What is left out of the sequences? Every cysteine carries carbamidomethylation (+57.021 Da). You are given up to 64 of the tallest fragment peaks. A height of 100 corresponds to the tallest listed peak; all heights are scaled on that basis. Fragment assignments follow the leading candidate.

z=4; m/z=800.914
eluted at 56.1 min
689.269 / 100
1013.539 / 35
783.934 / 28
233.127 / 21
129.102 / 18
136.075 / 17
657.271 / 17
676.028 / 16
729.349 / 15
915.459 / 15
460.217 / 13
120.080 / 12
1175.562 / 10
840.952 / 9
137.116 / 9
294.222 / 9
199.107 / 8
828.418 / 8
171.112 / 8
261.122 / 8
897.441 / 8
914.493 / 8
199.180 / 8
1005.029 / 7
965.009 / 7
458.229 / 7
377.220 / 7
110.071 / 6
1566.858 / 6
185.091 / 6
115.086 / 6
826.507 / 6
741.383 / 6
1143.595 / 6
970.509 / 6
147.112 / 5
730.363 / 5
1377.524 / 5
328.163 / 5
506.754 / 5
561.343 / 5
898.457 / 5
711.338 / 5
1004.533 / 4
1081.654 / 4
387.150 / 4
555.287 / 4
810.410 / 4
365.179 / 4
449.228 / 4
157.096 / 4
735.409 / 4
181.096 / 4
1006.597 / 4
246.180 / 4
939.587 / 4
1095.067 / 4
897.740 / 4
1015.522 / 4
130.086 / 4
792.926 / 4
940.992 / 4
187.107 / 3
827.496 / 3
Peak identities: [(1013.539, "y19++"), (783.934, "y15++"), (233.127, "int(PY-CO)"), (129.102, "y1-H2O"), (136.075, "immonium Y"), (676.028, "y19+++"), (729.349, "b9"), (460.217, "int(PTFN)"), (120.080, "immonium F"), (1175.562, "b13"), (840.952, "y16++"), (199.107, "int(PT)"), (828.418, "b10"), (171.112, "int(AV)"), (261.122, "int(PY)"), (897.441, "b11-H2O"), (914.493, "y17++"), (1005.029, "y19-NH3++"), (965.009, "y18++"), (458.229, "b11++"), (377.220, "y3"), (110.071, "immonium H"), (1566.858, "y15"), (185.091, "int(SP)"), (1143.595, "y21++"), (147.112, "y1"), (506.754, "b12++"), (561.343, "y5"), (711.338, "b9-H2O"), (1004.533, "y19-H2O++"), (1081.654, "y10"), (387.150, "int(PSSD)"), (810.410, "b10-H2O"), (365.179, "b9++"), (157.096, "int(SP-CO)"), (735.409, "y14++"), (181.096, "int(PT-H2O)"), (246.180, "y2"), (1095.067, "y20++"), (130.086, "y1-NH3"), (187.107, "int(VS)")]
Call: SSKGGPGSAVSPYPTFNPSSDVAALHKAIMVK 0.99
Modifications: none
Formula: C142H226N38O44S
Matched intensity: 61%
Bond coverage: 15 of 31
From protein: Annexin A1 (ANXA1, P04083)
Protein positions: 27-58
Protein's organism: Homo sapiens
Observed mass: 3199.627 Da
Order not fixed by the main ion series: S1-A9, S19-V22, A23-K27, A28-I29

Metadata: Sample source (organism): Homo sapiens. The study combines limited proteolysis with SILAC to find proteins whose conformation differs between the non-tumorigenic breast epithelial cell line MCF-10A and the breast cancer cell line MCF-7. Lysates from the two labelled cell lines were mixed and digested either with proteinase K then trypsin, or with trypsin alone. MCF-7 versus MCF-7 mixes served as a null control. Enzyme used for proteolysis: trypsin. Precursors were fragmented using HCD.